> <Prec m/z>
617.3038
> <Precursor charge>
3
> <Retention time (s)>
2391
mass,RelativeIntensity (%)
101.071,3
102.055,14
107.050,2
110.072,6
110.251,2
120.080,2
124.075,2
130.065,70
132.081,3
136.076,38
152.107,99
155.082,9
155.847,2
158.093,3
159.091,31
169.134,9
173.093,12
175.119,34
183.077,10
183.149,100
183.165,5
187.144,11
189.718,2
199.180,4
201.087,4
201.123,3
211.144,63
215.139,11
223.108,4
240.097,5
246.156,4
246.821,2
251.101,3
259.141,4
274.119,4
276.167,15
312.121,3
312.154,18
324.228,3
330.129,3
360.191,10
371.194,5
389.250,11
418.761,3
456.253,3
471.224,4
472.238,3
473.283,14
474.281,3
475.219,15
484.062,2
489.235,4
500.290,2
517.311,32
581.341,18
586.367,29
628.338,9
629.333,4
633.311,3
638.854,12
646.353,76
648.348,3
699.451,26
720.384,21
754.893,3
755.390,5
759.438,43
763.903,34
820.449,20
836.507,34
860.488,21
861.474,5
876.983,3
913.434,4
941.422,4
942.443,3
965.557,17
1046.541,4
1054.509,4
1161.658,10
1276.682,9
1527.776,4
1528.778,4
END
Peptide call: EAEYK(cr)DWTIEQITR
Reliability: secure
Elemental formula: C83H124N20O28; Monoisotopic mass: 1848.8894 Da; Error: +0.1 ppm; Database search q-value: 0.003; Source protein: Tryptophanase (tnaA, Q8XB34); Organism: Escherichia coli; Order not shown by the fragments: E1-A2, Y4-W7
Assignments:
101.071: Imm-Q
102.055: a1
136.076: Imm-Y
158.093: y1-17
159.091: Imm-W
173.093: a2
175.119: y1
183.077: b2-18
201.087: b2
259.141: y2-17
276.167: y2
312.121: b3-18
330.129: b3
371.194: IEQ internal
389.250: y3
471.224: EYK(cr)-18 internal
472.238: TIEQ internal
475.219: YK(cr)D internal
489.235: EYK(cr) internal
500.290: y4-17
517.311: y4
628.338: y5-18
629.333: y5-17
646.353: y5
759.438: y6
860.488: y7

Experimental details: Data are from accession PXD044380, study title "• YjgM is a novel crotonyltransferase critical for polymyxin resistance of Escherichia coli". This one is from Escherichia coli. Conditions of this sample: material: whole-cell protein; genotype: wild type; extract: crotonyl-lysine peptide enrichment. Proteolytic enzyme: trypsin. MS instrument: Q Exactive | fragmentation: HCD.